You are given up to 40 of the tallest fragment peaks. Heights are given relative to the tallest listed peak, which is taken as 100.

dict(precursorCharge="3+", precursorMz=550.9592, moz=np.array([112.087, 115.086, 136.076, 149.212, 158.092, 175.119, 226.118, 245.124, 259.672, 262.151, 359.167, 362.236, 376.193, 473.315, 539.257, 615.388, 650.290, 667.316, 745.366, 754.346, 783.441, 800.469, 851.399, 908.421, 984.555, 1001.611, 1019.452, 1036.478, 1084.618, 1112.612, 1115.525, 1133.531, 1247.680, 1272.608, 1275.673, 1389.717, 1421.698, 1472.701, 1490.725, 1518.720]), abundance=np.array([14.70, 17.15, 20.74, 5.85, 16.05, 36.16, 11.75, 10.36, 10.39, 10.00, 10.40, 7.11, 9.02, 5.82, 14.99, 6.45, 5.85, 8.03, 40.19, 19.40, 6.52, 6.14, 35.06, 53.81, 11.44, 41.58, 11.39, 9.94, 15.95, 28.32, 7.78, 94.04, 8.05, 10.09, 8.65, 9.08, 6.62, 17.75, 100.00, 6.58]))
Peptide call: [TMTpro]-GRPQGPSQYNSR (confident, 99%)
Chemical formula: C63[13C]7H112N22[15N]2O22 | Theoretical neutral mass: 1649.8559 Da | Mass error: -0.1 ppm | Intensity explained: 69% | Bonds covered: 11 of 11 | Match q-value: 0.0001
Fragment matches: imm(R-NH3) 112.09 | imm(Y) 136.08 | y1-NH3 158.09 | y1 175.12 | internal PQ 226.12 | y2-NH3 245.12 | b2^2 259.67 | y2 262.15 | y3-NH3 359.17 | b1 362.24 | y3 376.19 | y4 539.26 | b3 615.39 | y5-NH3 650.29 | y5 667.32 | y6 754.35 | b5-NH3 783.44 | b5 800.47 | y7 851.40 | y8 908.42 | b7 984.56 | y9-NH3 1019.45 | y9 1036.48 | a8 1084.62 | b8 1112.61 | y10-H2O 1115.53 | y10 1133.53 | a9 1247.68 | y11-NH3 1272.61 | b9 1275.67 | b10 1389.72

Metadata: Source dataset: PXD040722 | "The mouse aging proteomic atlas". Species of origin: Mus musculus. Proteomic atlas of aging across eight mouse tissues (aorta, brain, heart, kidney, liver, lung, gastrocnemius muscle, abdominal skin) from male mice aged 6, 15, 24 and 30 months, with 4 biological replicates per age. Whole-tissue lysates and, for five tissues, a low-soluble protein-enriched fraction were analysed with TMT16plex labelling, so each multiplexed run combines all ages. Experimental condition: strain: C57BL/6J; genotype: wild type; mixed in run: ages 6, 15, 24 and 30 months. Digestion protease: trypsin. What were the spectra measured on? Orbitrap Fusion Lumos.